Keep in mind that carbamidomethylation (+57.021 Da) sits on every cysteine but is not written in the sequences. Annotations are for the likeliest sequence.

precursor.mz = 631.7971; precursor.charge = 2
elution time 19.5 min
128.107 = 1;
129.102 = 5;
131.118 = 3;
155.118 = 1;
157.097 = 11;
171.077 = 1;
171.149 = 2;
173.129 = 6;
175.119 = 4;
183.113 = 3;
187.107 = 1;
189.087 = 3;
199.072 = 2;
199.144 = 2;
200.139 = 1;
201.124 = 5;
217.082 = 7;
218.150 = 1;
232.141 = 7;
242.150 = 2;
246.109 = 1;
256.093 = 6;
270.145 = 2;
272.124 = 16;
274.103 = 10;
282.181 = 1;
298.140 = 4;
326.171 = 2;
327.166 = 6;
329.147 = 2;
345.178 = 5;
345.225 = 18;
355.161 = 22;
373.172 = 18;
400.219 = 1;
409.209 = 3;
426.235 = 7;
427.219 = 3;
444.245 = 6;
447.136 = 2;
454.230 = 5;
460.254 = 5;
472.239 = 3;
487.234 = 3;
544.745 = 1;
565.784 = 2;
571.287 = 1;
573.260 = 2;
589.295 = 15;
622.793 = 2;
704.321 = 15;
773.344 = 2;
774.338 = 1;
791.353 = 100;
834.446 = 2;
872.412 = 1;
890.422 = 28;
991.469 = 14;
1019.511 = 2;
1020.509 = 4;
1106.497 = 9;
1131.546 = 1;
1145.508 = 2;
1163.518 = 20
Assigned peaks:
- y7, 791.35
- y8, 890.42
- b4-H2O, 355.16
- y11, 1163.52
- b4, 373.17
- y3, 345.23
- b3, 272.12
- y6, 704.32
- y5, 589.30
- y9, 991.47
- b2, 157.10
- int. GDT, 274.10
- y10, 1106.50
- int. DT, 217.08
- y2, 232.14
- int. TV-CO, 173.13
- a5, 444.25
- int. GDT-H2O, 256.09
- y4, 460.25
- b5-H2O, 454.23
- a4, 345.18
- a2, 129.10
- int. TV, 201.12
- y1, 175.12
- int. DT-CO, 189.09
- y9-H2O^2+, 487.23
- b5, 472.24
- int. TV-H2O, 183.11
- y11-H2O, 1145.51
- precursor-H2O^2+, 622.79
- y7-H2O, 773.34
- y11-H2O^2+, 573.26
- int. SDED, 447.14
- int. DT-H2O, 199.07
- int. VS, 187.11
- y7-H2O isotope, 774.34
- y10-H2O^2+, 544.75
- y5-H2O, 571.29
- y8-H2O, 872.41
Ranked matches:
1) VGDTVSDEDIGR (0.99)
Mods: none; Formula: C50H83N15O23; Error: +0.8 ppm; Backbone bonds with an ion: 11 of 11; Organism: Photorhabdus laumondii; Measured neutral mass: 1261.580 Da

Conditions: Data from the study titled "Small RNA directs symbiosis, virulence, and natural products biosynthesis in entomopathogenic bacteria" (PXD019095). The origin of the sample is Photorhabdus laumondii. The peptides result from digestion with trypsin. The mass spectrometer was Q Exactive.